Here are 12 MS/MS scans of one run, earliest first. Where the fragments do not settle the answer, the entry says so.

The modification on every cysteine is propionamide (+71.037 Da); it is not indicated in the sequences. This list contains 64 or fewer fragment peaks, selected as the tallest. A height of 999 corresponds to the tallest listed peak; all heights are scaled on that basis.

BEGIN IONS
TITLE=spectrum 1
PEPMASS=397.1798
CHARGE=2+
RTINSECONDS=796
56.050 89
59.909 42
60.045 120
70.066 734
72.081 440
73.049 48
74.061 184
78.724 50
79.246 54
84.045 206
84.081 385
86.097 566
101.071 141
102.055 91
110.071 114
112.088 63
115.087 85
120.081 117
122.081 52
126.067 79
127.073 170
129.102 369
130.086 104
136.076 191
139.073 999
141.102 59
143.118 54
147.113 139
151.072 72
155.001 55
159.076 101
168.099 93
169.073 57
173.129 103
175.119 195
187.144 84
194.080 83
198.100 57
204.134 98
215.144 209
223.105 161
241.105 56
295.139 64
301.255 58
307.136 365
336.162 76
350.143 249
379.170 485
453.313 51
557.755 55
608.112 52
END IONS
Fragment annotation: nothing assigned
Best match: not identified

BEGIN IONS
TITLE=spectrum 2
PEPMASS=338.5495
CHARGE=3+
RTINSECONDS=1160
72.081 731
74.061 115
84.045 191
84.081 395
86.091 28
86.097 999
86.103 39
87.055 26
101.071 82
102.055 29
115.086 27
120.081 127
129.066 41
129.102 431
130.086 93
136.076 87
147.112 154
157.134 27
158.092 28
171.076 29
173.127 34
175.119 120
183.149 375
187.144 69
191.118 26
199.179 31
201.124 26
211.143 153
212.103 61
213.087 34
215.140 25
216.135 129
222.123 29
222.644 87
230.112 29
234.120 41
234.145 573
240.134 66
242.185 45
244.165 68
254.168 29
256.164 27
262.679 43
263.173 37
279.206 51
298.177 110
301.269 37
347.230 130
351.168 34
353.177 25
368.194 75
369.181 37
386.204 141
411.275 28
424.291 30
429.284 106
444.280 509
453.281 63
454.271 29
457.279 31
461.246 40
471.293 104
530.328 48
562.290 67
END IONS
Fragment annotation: 147.112 [y1]; 74.061 [y1++]; 234.145 [y2]; 347.230 [y3]; 444.280 [y4]; 222.644 [y4++]; 242.185 [b2]; 471.293 [b4]; 129.102 [y1-H2O]; 130.086 [y1-NH3]; 216.135 [y2-H2O]; 263.173 [y5-H2O++]; 453.281 [b4-H2O]; 454.271 [b4-NH3]; 173.127 [internal TV-CO]; 183.149 [internal PI-CO]; 201.124 [internal TV]; 211.143 [internal PI]; 212.103 [internal QT-H2O]; 230.112 [internal QT]; 298.177 [internal TVP]; 457.279 [internal KQTV]; 72.081 [imm V]; 84.045 [imm Q-NH3]; 84.081 [imm K-NH3]; 86.097 [imm L/I]; 101.071 [imm Q]
Best match: IKQTVPISK
Probability correct: 85%
Competing matches: nothing close
Mods: none

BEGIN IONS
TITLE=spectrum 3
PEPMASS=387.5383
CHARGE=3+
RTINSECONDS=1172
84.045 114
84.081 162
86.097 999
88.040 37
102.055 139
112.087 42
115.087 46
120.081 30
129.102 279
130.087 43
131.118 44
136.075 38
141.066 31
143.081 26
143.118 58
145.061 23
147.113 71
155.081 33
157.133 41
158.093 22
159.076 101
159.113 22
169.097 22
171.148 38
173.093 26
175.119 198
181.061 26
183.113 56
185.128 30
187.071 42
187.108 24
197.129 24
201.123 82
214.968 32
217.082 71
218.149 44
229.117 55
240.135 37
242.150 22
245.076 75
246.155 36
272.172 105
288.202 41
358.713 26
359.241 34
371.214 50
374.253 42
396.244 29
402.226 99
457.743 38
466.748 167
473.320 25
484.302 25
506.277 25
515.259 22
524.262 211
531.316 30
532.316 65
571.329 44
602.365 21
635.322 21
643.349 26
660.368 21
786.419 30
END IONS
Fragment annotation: 175.119 [y1]; 358.713 [y7++]; 402.226 [y8++]; 466.748 [y9++]; 524.262 [y10++]; 229.117 [b2]; 158.093 [y1-NH3]; 371.214 [y3-NH3]; 484.302 [y4-NH3]; 571.329 [y5-NH3]; 786.419 [y8-NH3]; 457.743 [y9-H2O++]; 515.259 [y10-H2O++]; 201.123 [a2]; 141.066 [internal AS-H2O]; 145.061 [internal SG]; 159.076 [internal AS]; 217.082 [internal ES]; 245.076 [internal DE]; 84.045 [imm E-H2O]; 86.097 [imm L/I]; 88.040 [imm D]; 102.055 [imm E]; 112.087 [imm R-NH3]
Best match: IDESGASIGRR
Probability correct: 90%
Competing matches: nothing close
Mods: none

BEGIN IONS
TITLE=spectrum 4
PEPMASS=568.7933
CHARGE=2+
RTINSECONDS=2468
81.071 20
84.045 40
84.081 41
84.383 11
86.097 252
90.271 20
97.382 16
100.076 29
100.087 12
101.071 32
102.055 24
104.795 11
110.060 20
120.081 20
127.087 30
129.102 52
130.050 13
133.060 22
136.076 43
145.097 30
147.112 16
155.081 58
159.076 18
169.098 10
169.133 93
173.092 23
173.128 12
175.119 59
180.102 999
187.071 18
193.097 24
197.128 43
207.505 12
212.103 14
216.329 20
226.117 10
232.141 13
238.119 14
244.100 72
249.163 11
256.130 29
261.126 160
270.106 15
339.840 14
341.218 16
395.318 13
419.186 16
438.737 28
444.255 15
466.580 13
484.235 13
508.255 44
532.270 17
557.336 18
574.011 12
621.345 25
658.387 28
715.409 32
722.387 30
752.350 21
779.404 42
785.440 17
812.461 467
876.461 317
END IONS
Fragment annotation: 175.119 [y1]; 508.255 [y4]; 621.345 [y5]; 722.387 [y6]; 779.404 [y7]; 876.461 [y8]; 438.737 [y8++]; 261.126 [b2]; 444.255 [y4-CH4SO]; 658.387 [y6-CH4SO]; 715.409 [y7-CH4SO]; 812.461 [y8-CH4SO]; 197.128 [b2-CH4SO]; 238.119 [internal PGT-H2O]; 256.130 [internal PGT]; 86.097 [imm L/I]
Best match: LM(+15.99)PGTISVM(+15.99)R
Probability correct: 85%
Competing matches: nothing close
Mods: oxidation on M2 and oxidation on M9

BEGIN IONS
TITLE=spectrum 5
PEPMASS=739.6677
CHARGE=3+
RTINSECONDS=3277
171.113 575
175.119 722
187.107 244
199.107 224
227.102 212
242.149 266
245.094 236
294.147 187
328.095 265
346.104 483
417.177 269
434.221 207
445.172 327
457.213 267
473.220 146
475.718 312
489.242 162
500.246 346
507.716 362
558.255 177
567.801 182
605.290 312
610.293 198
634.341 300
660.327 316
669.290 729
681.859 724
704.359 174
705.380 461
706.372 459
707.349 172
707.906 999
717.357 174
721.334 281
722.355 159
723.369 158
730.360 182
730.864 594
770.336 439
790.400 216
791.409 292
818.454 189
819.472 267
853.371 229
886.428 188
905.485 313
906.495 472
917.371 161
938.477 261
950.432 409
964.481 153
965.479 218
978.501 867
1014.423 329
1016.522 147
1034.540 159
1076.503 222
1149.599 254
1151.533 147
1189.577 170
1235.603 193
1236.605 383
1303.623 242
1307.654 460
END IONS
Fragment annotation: nothing assigned
Best match: not identified

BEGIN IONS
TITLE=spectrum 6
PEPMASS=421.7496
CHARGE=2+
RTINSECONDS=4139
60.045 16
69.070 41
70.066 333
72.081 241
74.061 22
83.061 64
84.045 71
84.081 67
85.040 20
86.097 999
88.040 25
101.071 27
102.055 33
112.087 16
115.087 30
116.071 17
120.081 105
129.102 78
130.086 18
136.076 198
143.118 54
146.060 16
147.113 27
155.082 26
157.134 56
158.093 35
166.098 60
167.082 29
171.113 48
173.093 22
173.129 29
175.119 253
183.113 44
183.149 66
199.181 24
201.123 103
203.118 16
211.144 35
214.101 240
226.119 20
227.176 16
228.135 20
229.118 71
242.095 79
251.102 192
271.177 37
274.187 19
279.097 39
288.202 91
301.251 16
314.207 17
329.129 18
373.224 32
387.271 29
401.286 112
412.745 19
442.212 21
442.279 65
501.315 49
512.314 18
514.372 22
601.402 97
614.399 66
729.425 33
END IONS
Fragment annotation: 175.119 [y1]; 288.202 [y2]; 401.286 [y3]; 614.399 [y6]; 442.212 [b5]; 158.093 [y1-NH3]; 271.177 [y2-NH3]; 412.745 [precursor-H2O++]; 199.181 [internal LL-CO]; 227.176 [internal LL]; 70.066 [imm P]; 86.097 [imm L/I]; 112.087 [imm R-NH3]
Best match: MPAAALLR
Probability correct: 40%
Competing matches: nothing close

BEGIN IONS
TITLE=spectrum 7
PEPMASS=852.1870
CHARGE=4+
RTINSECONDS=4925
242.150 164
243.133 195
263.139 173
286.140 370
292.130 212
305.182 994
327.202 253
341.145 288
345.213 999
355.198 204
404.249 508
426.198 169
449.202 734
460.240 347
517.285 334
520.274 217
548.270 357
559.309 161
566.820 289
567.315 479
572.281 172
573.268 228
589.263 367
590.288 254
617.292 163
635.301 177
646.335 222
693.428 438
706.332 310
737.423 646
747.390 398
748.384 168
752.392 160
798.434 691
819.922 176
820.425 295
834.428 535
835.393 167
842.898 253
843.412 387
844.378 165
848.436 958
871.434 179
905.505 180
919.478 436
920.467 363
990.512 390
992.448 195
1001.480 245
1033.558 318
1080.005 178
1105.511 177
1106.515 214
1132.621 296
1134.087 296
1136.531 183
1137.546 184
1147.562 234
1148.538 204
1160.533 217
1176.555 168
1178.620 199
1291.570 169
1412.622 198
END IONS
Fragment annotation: nothing assigned
Best match: none found

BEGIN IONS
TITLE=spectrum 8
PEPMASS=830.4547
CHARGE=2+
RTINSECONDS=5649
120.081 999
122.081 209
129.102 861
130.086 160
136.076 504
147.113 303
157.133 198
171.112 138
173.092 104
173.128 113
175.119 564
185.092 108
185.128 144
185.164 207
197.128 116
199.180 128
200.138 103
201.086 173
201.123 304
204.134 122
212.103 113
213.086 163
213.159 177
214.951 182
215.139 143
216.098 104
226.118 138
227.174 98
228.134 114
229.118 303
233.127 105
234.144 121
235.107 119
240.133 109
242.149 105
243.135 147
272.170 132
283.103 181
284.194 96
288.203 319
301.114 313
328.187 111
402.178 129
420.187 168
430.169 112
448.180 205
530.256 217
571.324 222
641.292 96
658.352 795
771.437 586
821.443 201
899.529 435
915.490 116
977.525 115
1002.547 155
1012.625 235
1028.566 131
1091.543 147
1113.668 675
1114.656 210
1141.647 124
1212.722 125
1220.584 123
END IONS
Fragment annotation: 175.119 [y1]; 288.203 [y2]; 658.352 [y6]; 771.437 [y7]; 899.529 [y8]; 1012.625 [y9]; 1113.668 [y10]; 1212.722 [y11]; 301.114 [b3]; 448.180 [b4]; 1002.547 [b9]; 283.103 [b3-H2O]; 430.169 [b4-H2O]; 420.187 [a4]; 821.443 [precursor-H2O++]; 173.128 [internal VT-CO]; 185.092 [internal PS]; 197.128 [internal TL-H2O]; 201.123 [internal VT]; 215.139 [internal TL]; 243.135 [internal EI]; 120.081 [imm F]
Best match: EGNFVTLKLPSGEIR
Probability correct: 99%
Competing matches: nothing close
Mods: none

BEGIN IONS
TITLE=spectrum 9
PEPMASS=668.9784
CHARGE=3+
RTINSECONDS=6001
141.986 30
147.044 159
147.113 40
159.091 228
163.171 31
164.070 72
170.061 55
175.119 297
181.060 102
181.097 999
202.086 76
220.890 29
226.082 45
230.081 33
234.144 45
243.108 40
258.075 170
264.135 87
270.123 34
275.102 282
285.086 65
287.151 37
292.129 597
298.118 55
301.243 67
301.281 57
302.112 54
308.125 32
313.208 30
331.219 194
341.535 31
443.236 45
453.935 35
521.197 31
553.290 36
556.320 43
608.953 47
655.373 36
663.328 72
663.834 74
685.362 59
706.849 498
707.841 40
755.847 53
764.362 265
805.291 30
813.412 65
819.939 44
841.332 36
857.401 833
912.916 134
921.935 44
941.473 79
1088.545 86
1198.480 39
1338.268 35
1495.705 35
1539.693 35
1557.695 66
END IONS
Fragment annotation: 175.119 [y1]; 331.219 [y2]; 553.290 [y8++]; 663.328 [y10++]; 706.849 [y11++]; 764.362 [y12++]; 857.401 [y13++]; 292.129 [b2]; 313.208 [y2-H2O]; 443.236 [y3-NH3]; 556.320 [y4-NH3]; 685.362 [y5-NH3]; 813.412 [y6-NH3]; 941.473 [y7-NH3]; 1088.545 [y8-NH3]; 755.847 [y12-NH3++]; 912.916 [y14-NH3++]; 275.102 [b2-NH3]; 264.135 [a2]; 302.112 [internal WD]; 308.125 [internal SGY]; 159.091 [imm W]; 663.834 [y10++ 13C]
Best match: YQWDSGYFQQEIERR
Probability correct: 99%
Competing matches: nothing close
Mods: none

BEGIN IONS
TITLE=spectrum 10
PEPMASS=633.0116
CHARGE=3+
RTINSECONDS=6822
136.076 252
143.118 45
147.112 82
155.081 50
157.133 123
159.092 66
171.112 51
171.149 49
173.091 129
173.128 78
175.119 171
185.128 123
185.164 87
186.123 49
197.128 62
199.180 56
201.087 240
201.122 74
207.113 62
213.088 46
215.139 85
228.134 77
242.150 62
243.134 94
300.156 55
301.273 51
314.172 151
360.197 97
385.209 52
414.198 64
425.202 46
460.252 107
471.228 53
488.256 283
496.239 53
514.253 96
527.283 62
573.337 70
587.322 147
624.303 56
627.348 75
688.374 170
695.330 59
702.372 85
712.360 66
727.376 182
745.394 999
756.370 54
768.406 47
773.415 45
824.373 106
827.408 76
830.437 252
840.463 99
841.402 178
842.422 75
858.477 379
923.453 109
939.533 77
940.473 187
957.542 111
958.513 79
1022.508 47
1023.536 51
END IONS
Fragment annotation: 175.119 [y1]; 360.197 [y3]; 488.256 [y4]; 587.322 [y5]; 688.374 [y6]; 745.394 [y7]; 858.477 [y8]; 957.542 [y9]; 185.128 [b2]; 300.156 [b3]; 414.198 [b4]; 527.283 [b5]; 712.360 [b7]; 841.402 [b8]; 940.473 [b9]; 471.228 [y4-NH3]; 727.376 [y7-H2O]; 840.463 [y8-H2O]; 939.533 [y9-H2O]; 624.303 [b6-NH3]; 695.330 [b7-NH3]; 824.373 [b8-NH3]; 923.453 [b9-NH3]; 1022.508 [b10-NH3]; 157.133 [a2]; 143.118 [internal LG-CO]; 171.112 [internal LG]; 173.091 [internal AE-CO]; 173.128 [internal TV-CO]; 201.087 [internal AE]; 201.122 [internal TV]; 228.134 [internal NL]
Best match: LADNLNAEVVLGTVQNAR
Probability correct: 99%
Competing matches: nothing close
Mods: none

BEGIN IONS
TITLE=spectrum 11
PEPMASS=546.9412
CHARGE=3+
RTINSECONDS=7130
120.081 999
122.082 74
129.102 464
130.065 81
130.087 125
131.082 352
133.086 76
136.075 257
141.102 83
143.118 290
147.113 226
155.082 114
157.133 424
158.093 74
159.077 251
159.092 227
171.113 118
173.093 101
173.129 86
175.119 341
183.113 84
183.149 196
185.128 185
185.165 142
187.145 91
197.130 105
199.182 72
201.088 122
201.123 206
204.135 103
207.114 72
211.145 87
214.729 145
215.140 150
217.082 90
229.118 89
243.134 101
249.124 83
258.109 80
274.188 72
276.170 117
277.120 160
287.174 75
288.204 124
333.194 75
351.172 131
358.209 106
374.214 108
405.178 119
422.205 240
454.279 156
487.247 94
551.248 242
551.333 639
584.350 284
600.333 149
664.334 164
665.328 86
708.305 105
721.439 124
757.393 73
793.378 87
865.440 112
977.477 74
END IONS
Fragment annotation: 147.113 [y1]; 204.135 [y2]; 351.172 [y3]; 422.205 [y4]; 551.248 [y5]; 664.334 [y6]; 793.378 [y7]; 185.128 [b2]; 129.102 [y1-H2O]; 130.087 [y1-NH3]; 287.174 [y3-CH4SO]; 358.209 [y4-CH4SO]; 405.178 [y4-NH3]; 600.333 [y6-CH4SO]; 757.393 [b7-H2O]; 157.133 [a2]; 120.081 [imm F]
Best match: ALFEQVSAELEAM(+15.99)GK
Probability correct: 98%
Competing matches: nothing close
Mods: oxidation on M13

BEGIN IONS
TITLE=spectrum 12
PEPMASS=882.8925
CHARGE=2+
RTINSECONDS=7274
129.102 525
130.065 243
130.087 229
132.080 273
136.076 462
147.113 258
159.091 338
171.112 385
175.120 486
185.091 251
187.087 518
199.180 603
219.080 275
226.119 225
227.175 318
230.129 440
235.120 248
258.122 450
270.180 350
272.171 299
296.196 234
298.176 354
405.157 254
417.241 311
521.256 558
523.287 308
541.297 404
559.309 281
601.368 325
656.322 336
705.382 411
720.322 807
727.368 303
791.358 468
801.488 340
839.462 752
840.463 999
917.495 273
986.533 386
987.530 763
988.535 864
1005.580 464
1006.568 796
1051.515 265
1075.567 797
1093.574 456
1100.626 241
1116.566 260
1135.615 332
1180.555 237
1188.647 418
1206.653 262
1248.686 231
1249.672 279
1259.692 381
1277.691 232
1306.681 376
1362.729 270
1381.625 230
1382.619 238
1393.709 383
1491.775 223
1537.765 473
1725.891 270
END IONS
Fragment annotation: nothing assigned
Best match: no peptide assigned

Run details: Recorded for this sample: method: Q Exactive HF. The proteins underwent trypsin digestion. Fragmentation technique: HCD.